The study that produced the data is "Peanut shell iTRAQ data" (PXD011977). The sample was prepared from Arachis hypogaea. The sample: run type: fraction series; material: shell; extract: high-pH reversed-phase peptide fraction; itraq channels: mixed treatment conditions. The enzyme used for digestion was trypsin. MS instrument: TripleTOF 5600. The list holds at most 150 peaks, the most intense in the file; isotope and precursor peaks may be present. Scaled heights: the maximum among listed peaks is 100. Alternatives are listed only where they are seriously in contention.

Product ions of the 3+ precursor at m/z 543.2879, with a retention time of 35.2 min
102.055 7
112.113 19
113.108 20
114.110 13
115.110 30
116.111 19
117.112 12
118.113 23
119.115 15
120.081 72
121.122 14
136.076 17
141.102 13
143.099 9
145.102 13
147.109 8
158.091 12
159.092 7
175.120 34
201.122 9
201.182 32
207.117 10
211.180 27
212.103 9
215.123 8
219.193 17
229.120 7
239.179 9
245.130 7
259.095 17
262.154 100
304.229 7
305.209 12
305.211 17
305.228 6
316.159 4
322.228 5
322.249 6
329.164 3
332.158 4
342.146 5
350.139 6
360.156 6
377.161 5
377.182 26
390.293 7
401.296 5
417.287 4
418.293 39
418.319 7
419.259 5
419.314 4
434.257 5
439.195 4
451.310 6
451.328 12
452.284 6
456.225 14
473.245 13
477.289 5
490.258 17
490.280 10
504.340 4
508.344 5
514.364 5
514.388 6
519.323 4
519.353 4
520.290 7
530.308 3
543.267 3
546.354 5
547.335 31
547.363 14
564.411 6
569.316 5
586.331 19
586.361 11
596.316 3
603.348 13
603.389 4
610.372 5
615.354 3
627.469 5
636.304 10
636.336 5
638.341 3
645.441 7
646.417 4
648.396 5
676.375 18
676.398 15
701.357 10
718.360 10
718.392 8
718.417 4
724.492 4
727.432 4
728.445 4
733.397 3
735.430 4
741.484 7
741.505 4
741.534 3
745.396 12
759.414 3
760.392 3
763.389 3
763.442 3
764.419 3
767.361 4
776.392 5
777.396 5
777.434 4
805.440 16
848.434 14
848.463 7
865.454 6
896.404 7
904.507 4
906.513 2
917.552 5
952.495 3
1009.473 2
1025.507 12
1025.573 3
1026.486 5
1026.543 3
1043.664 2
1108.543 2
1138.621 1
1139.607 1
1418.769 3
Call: (+304.21)-LEESFDLIN(+0.98)SR, very strong
Modifications: an iTRAQ 8-plex tag on the N-terminus and deamidation on N9
Theoretical neutral mass: 1626.8408 Da
Precursor mass error: +0.7 ppm
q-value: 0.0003
Residues the ladder does not order: none
Peak assignments: 102.055 is imm E, 113.108 is tag reporter, 114.110 is tag reporter, 115.110 is tag reporter, 116.111 is tag reporter, 117.112 is tag reporter, 118.113 is tag reporter, 119.115 is tag reporter, 121.122 is tag reporter, 158.091 is y1-NH3+, 175.120 is y1+, 262.154 is y2+, 305.211 is cleaved tag, 360.156 is y3-NH3+, 377.182 is y3+, 418.293 is b1+, 490.258 is y4+, 519.353 is a2+, 547.335 is b2+, 586.331 is y5-NH3+, 603.348 is y5+, 648.396 is a3+, 676.375 is b3+, 701.357 is y6-NH3+, 718.360 is y6+, 745.396 is b4-H2O+, 865.454 is y7+, 1025.507 is b6+